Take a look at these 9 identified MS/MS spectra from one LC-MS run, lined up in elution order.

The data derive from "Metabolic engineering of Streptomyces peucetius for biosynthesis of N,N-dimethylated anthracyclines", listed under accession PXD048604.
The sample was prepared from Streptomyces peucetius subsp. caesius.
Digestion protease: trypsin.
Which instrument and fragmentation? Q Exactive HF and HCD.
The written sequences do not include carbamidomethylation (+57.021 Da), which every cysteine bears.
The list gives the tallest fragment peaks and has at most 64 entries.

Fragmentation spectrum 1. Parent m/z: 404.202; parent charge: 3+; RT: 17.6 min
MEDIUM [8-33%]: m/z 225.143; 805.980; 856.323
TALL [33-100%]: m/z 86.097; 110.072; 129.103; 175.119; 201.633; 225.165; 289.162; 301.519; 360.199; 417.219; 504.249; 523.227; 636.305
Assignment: DAHAQIASGAGGR (confidence 99%)
Share of listed intensity explained: 60%
Matched peaks: y1 (175.12), y3 (289.16), y4 (360.20), y5 (417.22), y6 (504.25), b5 (523.23), b6 (636.31), imm(L/I) (86.10), imm(H) (110.07)

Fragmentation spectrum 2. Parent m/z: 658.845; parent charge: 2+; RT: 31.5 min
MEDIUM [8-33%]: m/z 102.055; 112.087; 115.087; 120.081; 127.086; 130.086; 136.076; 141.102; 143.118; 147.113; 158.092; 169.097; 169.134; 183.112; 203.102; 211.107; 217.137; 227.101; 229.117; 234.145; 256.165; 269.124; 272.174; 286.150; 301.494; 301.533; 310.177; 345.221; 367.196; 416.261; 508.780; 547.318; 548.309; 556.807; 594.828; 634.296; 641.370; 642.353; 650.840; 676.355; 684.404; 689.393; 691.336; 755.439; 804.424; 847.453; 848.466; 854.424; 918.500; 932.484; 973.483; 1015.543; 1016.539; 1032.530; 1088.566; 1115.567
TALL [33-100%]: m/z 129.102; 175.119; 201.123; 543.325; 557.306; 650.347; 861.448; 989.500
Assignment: EVVGAGGAEALTSR (confidence 99%)
Share of listed intensity explained: 31%
Matched peaks: y1 (175.12), y5 (547.32), y6 (676.36), y8 (804.42), y9 (861.45), y10 (932.48), y11 (989.50), y12 (1088.57), b2 (229.12), y1-NH3 (158.09), b2-H2O (211.11), b3-H2O (310.18), b4-H2O (367.20), a1 (102.06), a2 (201.12), int. VVG (256.17), imm(R-NH3) (112.09)

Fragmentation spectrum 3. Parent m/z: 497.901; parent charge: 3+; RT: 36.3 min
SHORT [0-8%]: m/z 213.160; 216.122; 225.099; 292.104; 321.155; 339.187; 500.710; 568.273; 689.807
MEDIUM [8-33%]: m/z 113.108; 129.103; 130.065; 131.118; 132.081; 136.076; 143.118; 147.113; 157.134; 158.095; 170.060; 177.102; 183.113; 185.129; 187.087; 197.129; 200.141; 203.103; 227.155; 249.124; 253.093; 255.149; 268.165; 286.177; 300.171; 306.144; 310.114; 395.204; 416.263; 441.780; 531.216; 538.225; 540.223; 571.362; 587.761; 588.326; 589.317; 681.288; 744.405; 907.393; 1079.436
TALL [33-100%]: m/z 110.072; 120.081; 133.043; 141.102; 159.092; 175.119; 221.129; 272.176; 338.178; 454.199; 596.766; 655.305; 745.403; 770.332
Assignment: LWLGDHDSTEYR (confidence 99%)
Share of listed intensity explained: 48%
Matched peaks: y1 (175.12), y2 (338.18), y4 (568.27), y5 (655.31), y6 (770.33), y7 (907.39), y7 2+ (454.20), y9 (1079.44), y9 2+ (540.22), y10 2+ (596.77), y11 2+ (689.81), b2 (300.17), y1-NH3 (158.10), y2-NH3 (321.16), y9-H2O 2+ (531.22), y10-H2O 2+ (587.76), y11-NH3 2+ (681.29), a2 (272.18), int. DH-CO (225.10), int. DH (253.09), int. GDH (310.11), imm(H) (110.07), imm(Y) (136.08), imm(W) (159.09)

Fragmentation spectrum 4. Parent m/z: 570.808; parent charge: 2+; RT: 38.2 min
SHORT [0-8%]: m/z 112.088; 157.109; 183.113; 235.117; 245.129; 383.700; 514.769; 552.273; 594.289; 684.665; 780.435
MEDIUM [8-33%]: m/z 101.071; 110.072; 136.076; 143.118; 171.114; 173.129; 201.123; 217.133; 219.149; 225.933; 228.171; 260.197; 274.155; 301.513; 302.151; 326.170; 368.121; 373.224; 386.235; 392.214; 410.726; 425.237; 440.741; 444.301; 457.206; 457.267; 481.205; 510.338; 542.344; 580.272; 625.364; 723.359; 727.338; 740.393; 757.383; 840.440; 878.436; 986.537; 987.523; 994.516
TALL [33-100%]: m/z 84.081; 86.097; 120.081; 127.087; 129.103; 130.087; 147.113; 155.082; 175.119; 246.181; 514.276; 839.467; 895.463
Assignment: GPFVDDHLIK (confidence 99%)
Share of listed intensity explained: 55%
Matched peaks: y1 (147.11), y2 (260.20), y4 (510.34), y5 (625.36), y6 (740.39), y7 (839.47), y8 (986.54), b2 (155.08), b3 (302.15), b9 (994.52), y1-H2O (129.10), y1-NH3 (130.09), y6-NH3 (723.36), a2 (127.09), a3 (274.16), int. PF-CO (217.13), int. PF (245.13), int. DDH (368.12), int. DDHL (481.21), imm(K-NH3) (84.08), imm(L/I) (86.10), imm(H) (110.07), imm(F) (120.08)

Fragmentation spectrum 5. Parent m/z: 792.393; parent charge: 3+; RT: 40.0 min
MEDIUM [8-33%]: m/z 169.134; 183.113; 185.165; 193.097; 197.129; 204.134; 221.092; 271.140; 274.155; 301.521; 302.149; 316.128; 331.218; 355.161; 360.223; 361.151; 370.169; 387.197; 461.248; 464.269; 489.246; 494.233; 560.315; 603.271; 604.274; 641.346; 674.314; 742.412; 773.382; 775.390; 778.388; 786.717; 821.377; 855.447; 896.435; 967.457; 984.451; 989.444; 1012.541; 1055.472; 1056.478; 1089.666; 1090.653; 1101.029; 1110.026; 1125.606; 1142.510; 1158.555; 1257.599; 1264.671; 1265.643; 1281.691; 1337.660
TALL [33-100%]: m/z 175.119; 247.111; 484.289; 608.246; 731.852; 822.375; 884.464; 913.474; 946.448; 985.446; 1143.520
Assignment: RLVDVSQDVIIREEDCGTDR (confidence 90%)
Share of listed intensity explained: 39%
Matched peaks: y1 (175.12), y5 (608.25), y12 2+ (731.85), y16 2+ (946.45), y19 2+ (1110.03), b4 (484.29), b8 (913.47), b9 (1012.54), b15 2+ (884.46), b19 2+ (1101.03), precursor-NH3 3+ (786.72)

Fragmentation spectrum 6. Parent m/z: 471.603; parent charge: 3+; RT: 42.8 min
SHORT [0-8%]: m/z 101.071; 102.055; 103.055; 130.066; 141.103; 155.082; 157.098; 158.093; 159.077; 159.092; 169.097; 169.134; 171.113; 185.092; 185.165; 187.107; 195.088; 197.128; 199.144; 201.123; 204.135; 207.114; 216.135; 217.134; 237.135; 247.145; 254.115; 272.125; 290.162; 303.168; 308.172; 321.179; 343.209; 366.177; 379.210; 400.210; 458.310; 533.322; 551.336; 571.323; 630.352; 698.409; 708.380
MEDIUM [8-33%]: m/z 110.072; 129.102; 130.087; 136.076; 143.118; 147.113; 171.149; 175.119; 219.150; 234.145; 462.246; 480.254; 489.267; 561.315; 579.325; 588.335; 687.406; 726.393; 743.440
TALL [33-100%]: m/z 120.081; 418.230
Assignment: HGLATVFVVAPSSK (confidence 99%)
Share of listed intensity explained: 75%
Matched peaks: y1 (147.11), y2 (234.15), y3 (321.18), y4 (418.23), y5 (489.27), y6 (588.34), y7 (687.41), b2 (195.09), b3 (308.17), b4 (379.21), b5 (480.25), b6 (579.33), b7 (726.39), y1-H2O (129.10), y1-NH3 (130.09), y2-H2O (216.14), y3-H2O (303.17), b5-H2O (462.25), b6-H2O (561.32), b7-H2O (708.38), int. AP-CO (141.10), int. GL-CO (143.12), int. PS-CO (157.10), int. AP (169.10), int. GL (171.11), int. VV-CO (171.15), int. PS (185.09), int. VV (199.14), int. TV (201.12), int. VF-CO (219.15), int. VF (247.15), int. PSS-H2O (254.12), int. PSS (272.13), imm(H) (110.07), imm(F) (120.08)

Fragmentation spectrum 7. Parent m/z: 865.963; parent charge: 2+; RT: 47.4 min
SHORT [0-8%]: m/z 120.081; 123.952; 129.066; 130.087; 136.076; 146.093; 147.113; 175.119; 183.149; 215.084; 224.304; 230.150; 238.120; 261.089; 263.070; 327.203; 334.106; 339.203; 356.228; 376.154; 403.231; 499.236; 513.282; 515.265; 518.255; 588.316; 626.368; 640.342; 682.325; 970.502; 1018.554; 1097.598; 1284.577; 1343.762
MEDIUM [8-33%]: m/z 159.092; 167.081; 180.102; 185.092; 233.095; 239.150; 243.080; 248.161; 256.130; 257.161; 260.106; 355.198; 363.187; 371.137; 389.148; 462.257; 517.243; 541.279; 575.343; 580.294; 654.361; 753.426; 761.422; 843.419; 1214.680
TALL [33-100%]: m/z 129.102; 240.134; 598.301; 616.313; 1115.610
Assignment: EMQKVPSAVWIVDTK (confidence 99%)
Share of listed intensity explained: 71%
Matched peaks: y1 (147.11), y2 (248.16), y3 (363.19), y4 (462.26), y5 (575.34), y6 (761.42), y9 (1018.55), y10 (1115.61), y11 (1214.68), b2 (261.09), b3 (389.15), b4 (517.24), b5 (616.31), b9 (970.50), y1-H2O (129.10), y1-NH3 (130.09), y2-H2O (230.15), y10-H2O (1097.60), b2-H2O (243.08), b3-H2O (371.14), b4-H2O (499.24), b5-H2O (598.30), a2 (233.10), a5 (588.32), int. PS-H2O (167.08), int. PS (185.09), int. PSA-H2O (238.12), int. PSA (256.13), int. QK (257.16), int. MQ (260.11), int. VPSA (355.20), int. QKV (356.23), int. PSAVW (541.28), int. PSAVWI (654.36), imm(W) (159.09)

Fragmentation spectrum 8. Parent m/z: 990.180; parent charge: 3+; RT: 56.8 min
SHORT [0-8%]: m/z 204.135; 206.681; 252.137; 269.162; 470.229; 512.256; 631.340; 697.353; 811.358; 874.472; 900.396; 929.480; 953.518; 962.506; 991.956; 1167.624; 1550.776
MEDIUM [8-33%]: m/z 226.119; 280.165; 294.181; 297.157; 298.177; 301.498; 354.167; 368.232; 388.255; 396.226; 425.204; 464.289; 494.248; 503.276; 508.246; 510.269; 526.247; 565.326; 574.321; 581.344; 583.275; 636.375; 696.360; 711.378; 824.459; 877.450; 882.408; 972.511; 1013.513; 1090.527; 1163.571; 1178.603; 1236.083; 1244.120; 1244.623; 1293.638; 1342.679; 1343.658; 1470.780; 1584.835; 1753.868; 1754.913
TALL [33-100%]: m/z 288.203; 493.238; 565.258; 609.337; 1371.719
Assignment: IAPTVMTETTGLPWKENFQLHADALGK (confidence 99%)
Share of listed intensity explained: 28%
Matched peaks: y2 (204.14), y4 (388.26), y5 (503.28), y6 (574.32), y7 (711.38), y8 (824.46), y12 (1342.68), y13 (1470.78), y15 (1753.87), y15 2+ (877.45), y17 2+ (962.51), y21 2+ (1178.60), y22 2+ (1244.12), y23 2+ (1293.64), y17-H2O 2+ (953.52), b5-H2O (464.29), int. PTV-H2O (280.17), int. PTV (298.18), y22 2+ isotope (1244.62)

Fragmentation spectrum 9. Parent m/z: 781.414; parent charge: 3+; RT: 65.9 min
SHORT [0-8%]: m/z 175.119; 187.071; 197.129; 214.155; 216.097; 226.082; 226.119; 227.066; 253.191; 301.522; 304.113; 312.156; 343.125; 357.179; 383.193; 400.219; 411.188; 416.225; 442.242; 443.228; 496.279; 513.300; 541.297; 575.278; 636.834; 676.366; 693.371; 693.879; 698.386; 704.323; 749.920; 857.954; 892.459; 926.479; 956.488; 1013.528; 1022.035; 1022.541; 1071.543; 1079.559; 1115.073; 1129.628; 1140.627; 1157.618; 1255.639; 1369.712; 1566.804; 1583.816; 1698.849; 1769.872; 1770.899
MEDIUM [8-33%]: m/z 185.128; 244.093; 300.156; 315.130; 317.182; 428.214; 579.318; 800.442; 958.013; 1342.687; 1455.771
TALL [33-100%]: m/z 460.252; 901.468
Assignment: IADQISDTILDALLREDPTSR (confidence 99%)
Share of listed intensity explained: 77%
Matched peaks: y1 (175.12), y4 (460.25), y5 (575.28), y6 (704.32), y10 (1157.62), y10 2+ (579.32), y11 2+ (636.83), y12 2+ (693.37), y13 2+ (749.92), y14 2+ (800.44), y15 2+ (857.95), y16 2+ (901.47), y17 2+ (958.01), y18 2+ (1022.04), y19 2+ (1079.56), y20 2+ (1115.07), b2 (185.13), b3 (300.16), b4 (428.21), b5 (541.30), b13 (1369.71), y4-H2O (442.24), y4-NH3 (443.23), y8-NH3 (956.49), y11-NH3 (1255.64), y16-H2O 2+ (892.46), y18-NH3 2+ (1013.53), b4-NH3 (411.19), a4 (400.22), a5 (513.30), int. AD (187.07), int. DQ-CO (216.10), int. DQ (244.09), int. SDT (304.11), int. ADQ (315.13), int. DQI (357.18), y12 2+ isotope (693.88), y18 2+ isotope (1022.54)